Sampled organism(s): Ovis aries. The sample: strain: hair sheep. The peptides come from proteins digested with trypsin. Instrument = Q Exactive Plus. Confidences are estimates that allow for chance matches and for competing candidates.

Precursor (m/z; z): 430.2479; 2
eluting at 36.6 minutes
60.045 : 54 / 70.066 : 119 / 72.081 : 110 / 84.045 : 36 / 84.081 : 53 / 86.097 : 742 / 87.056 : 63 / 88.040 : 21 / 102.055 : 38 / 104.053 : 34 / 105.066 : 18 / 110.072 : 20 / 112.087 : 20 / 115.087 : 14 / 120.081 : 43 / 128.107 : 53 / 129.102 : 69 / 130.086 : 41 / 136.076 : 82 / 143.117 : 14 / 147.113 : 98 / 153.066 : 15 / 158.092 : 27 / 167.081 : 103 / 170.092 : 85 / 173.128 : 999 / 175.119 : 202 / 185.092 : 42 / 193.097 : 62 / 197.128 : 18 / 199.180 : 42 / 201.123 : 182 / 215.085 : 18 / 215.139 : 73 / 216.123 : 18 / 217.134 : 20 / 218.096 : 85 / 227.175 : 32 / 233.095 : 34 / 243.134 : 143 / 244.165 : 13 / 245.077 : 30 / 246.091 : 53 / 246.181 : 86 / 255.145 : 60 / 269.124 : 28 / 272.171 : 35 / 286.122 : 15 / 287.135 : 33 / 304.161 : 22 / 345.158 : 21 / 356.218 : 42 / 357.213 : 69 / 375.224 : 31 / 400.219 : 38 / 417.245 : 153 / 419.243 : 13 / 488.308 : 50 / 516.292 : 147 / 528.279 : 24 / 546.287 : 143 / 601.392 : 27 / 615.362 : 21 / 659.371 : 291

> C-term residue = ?
It is arginine (R).

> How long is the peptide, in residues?
7 residues in total.

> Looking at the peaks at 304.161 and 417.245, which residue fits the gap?
With a residue mass of 113.084, leucine or isoleucine (L/I) matches the gap of 113.084.

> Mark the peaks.
175.12 y_1 +R, 304.16 y_2 +E, 417.25 y_3 +L, 546.29 y_4 +E, 659.37 y_5 +L, 201.12 b_2 +SI, 158.09 y_1-NH3, 287.14 y_2-NH3, 400.22 y_3-NH3, 528.28 y_4-H2O, 60.05 a_1, 173.13 a_2, 199.18 int IL-CO, 215.14 int LE-CO, 227.18 int IL, 243.13 int LE, 356.22 int ILE, 84.05 imm. E-H2O, 86.10 imm. L/I, 102.06 imm. E, 112.09 imm. R-NH3

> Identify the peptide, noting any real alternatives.
SILELER
Certainty: 98%

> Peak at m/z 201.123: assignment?
Ion: b_2. m/z: 201.123. Corresponds to the first 2 residues (SI), charge 1+.